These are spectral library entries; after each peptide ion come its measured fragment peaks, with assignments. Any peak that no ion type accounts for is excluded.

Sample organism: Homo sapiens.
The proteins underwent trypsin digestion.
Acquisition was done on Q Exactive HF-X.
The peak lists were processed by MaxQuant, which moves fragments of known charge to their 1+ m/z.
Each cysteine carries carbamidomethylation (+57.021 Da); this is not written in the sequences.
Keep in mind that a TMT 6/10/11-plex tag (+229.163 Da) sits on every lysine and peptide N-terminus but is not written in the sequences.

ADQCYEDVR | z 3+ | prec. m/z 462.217
#1 101.071	6 imm Q
#2 102.055	7 imm E
#3 112.087	4 imm R-NH3
#4 133.043	22 imm C(cam)
#5 136.076	72 imm Y
#6 158.093	10 y1-NH3+
#7 175.119	41 y1+
#8 230.171	88 cleaved tag
#9 257.162	8 y2-NH3+
#10 273.213	11 a1+
#11 274.188	100 y2+
#12 301.209	20 b1+
#13 389.215	10 y3+
#14 416.235	61 b2+
#15 500.247	5 y4-H2O+
#16 516.299	10 a3+
#17 518.258	14 y4+
#18 526.284	11 b3-H2O+
#19 544.294	28 b3+
#20 676.330	8 a4+
#21 681.322	15 y5+
#22 704.325	5 b4+
P(correct): 99%